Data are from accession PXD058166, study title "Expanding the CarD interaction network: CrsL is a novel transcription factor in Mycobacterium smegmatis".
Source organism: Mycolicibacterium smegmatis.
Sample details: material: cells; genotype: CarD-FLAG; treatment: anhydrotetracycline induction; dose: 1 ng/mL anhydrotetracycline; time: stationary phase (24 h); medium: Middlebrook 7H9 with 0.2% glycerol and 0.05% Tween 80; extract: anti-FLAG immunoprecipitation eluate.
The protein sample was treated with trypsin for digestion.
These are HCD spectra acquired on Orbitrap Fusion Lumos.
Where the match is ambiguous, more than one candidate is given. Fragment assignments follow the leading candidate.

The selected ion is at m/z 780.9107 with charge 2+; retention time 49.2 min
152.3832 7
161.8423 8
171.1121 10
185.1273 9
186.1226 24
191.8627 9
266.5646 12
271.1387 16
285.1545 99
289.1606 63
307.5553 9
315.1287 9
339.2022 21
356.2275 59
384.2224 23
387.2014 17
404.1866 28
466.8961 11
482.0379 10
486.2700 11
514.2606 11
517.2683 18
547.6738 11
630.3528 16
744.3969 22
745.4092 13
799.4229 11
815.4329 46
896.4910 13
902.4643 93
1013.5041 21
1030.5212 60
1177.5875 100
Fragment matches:
mz,ion
289.1606,y2 +NR
404.1866,y3 +D
517.2683,y4 +L
630.3528,y5 +L
744.3969,y6 +N
815.4329,y7 +A
902.4643,y8 +S
1030.5212,y9 +Q
1177.5875,y10 +F
171.1121,b2 +LG
285.1545,b3 +N
384.2224,b4 +V
1013.5041,y9-NH3
514.2606,b5-NH3
356.2275,a4
271.1387,int(GNV)
Best candidate: LGNVFQSANLLDNR
How sure: 0.99
Modifications: none
Formula: C67H109N21O22
Theoretical neutral mass: 1559.8056 Da
Explained intensity: 77%
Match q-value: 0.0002
Residues the ladder does not order: L1-G2, N13-R14